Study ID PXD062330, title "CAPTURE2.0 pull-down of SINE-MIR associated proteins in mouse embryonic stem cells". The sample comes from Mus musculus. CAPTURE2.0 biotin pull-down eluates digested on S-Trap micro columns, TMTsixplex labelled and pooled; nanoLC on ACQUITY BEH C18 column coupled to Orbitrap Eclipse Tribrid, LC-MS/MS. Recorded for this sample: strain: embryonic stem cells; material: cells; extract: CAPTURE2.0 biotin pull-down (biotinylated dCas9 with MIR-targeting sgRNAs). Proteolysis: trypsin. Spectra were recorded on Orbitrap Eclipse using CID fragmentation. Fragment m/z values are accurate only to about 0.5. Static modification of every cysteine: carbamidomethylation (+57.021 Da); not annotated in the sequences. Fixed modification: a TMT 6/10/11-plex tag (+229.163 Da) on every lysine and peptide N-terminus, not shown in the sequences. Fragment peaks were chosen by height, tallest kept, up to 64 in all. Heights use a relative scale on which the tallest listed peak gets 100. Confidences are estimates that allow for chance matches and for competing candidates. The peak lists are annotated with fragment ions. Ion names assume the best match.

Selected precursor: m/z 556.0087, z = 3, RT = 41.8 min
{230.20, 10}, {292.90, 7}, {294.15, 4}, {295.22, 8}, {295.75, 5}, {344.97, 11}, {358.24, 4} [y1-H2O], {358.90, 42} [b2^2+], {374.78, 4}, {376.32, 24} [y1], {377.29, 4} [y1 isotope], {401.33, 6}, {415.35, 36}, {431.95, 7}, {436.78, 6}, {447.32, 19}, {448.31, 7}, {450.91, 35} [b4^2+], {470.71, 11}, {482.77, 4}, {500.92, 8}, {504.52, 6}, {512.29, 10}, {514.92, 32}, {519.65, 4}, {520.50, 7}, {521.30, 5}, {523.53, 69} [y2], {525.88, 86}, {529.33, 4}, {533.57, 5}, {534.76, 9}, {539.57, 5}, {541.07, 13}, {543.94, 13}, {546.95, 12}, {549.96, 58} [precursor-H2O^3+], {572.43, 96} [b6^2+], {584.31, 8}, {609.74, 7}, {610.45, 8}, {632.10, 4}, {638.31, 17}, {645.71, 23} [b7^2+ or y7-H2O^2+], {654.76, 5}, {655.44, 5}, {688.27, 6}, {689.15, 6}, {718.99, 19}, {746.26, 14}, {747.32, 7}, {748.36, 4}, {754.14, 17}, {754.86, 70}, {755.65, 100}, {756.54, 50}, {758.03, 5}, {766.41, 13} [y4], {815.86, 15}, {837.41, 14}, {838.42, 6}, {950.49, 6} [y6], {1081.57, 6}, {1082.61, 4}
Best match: EKALENFK
Estimated probability: 95%
Elemental formula: C68[13C]12H131N14[15N]3O20; Monoisotopic mass: 1665.0070 Da; Intensity explained: 33%; Bond coverage: 4 of 7; Organism: Mus musculus; Order not shown by the fragments: E1-K2, A3-L4, E5-N6